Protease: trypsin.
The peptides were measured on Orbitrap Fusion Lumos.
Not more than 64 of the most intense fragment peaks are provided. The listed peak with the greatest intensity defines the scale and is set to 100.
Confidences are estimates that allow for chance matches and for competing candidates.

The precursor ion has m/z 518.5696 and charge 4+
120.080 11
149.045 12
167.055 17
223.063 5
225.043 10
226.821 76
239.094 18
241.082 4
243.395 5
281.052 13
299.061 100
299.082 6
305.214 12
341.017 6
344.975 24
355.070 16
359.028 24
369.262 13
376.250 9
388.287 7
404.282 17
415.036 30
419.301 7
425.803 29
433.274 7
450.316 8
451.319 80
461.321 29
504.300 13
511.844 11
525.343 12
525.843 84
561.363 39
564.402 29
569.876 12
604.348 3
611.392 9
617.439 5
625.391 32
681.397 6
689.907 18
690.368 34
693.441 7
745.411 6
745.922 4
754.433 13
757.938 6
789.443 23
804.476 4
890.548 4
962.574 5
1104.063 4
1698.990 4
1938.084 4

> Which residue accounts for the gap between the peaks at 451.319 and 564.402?
Peak-to-peak difference 113.083; matches leucine or isoleucine (L/I), residue mass 113.084.

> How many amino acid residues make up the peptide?
Peptide length = 10 residues.

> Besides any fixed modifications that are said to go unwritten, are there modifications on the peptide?
Modified: yes (a TMTpro tag on the N-terminus, a TMTpro tag on K1 and a TMTpro tag on K10).

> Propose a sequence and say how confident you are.
1. [TMTpro]-K[TMTpro]LAEAQEELK[TMTpro] (confidence 99%)

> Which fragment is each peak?
305.214 (tag ion); 369.262 (b1++); 425.803 (b2++); 451.319 (y1+); 461.321 (b3++); 525.843 (b4++); 561.363 (b5++); 564.402 (y2+); 625.391 (b6++); 681.397 (b7-NH3++); 689.907 (b7++); 693.441 (y3+); 745.922 (b8-NH3++); 754.433 (b8++); 804.476 (y4-H2O+)